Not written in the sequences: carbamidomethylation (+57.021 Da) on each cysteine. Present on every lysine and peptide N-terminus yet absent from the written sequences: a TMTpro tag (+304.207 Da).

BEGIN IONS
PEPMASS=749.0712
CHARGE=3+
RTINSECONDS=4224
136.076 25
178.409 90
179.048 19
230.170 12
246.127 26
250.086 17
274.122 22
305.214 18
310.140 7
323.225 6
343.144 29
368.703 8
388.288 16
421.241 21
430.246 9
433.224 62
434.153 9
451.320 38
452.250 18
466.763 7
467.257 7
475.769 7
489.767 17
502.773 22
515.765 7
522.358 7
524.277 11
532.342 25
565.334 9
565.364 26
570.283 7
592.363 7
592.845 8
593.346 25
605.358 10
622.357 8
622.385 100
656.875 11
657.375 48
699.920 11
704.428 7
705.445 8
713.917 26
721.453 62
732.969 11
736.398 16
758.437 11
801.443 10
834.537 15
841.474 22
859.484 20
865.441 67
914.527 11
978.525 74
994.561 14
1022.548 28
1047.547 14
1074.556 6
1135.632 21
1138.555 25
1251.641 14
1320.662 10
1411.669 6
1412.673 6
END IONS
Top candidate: M[Oxidation]LGNEICLCIVGNK 99%
PTMs: oxidation on M1
Error: -0.4 ppm
Matched intensity: 43%
Bonds covered: 13 of 13
Protein: Ras-related protein Rab-21 (RAB21, Q9UL25)
Location: 120-133
Observed mass: 2244.192 Da
Marked peaks: [(622.385, "y3"), (978.525, "b6"), (865.441, "b5"), (721.453, "y4"), (451.320, "y1"), (565.364, "y2"), (1138.555, "b7"), (305.214, "tag ion"), (452.250, "b1"), (736.398, "b4"), (834.537, "y5"), (1251.641, "b8"), (994.561, "y6"), (914.527, "b6-CH4SO"), (605.358, "y3-NH3"), (801.443, "b5-CH4SO"), (434.153, "int CLC"), (565.334, "b2"), (622.357, "b3"), (704.428, "y4-NH3"), (1412.673, "b9 13C"), (1074.556, "b7-CH4SO"), (1411.669, "b9")]

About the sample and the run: Sample from Homo sapiens. The sample: strain: HCT116; material: cell lysate; extract: soluble fraction after 48-58 °C heat gradient; multiplexed treatments: water control, O-acetyl-ADP-ribose, ADP-ribose, nicotinamide, NAD, AMP (1 mM each). Protease: trypsin. MS instrument: Orbitrap Fusion Lumos | fragmentation: HCD.